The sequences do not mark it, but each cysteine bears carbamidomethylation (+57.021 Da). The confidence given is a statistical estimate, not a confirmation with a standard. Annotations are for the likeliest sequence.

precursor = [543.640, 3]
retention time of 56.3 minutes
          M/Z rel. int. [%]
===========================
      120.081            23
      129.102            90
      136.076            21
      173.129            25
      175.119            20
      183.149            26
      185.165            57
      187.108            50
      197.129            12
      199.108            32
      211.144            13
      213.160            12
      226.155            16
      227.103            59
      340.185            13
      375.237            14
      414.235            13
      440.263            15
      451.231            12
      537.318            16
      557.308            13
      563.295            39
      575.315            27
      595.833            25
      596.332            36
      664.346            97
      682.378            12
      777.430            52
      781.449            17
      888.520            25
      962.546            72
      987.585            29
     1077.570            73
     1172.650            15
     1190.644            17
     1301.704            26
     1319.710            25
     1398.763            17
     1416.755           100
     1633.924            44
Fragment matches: 175.119 = y1 +R | 375.237 = y3 +SL | 563.295 = y5 +GM | 664.346 = y6 +T | 777.430 = y7 +L | 962.546 = y9 +GK | 1077.570 = y10 +N(deam) | 595.833 = y11(2+) +L | 1319.710 = y12 +E | 1416.755 = y13 +P | 213.160 = b2 +VI | 1172.650 = y11-H2O | 185.165 = a2 | 183.149 = IP-CO internal | 199.108 = PE-CO internal | 211.144 = IP internal | 227.103 = PE internal | 340.185 = IPE internal | 414.235 = LN(deam)GK internal | 596.332 = y11(2+) iso1
Candidate: VIPELN(deam)GKLTGMSLR (firm)
Mods: deamidation on N6
Chemical formula: C71H125N19O22S
Bonds covered: 10 of 14
Source protein: Glyceraldehyde-3-phosphate dehydrogenase (TDH3, Q5ADM7)
Position in protein: 219-233
Measured neutral mass: 1627.898 Da

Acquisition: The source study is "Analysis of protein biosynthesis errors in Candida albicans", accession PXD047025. Sample origin: Candida albicans. Sample conditions: strain: T0; genotype: wild type; material: cells; medium: YPD; time: exponential phase (OD 1.0-1.5). Proteins were cut into peptides with trypsin. Acquisition was done on Q Exactive.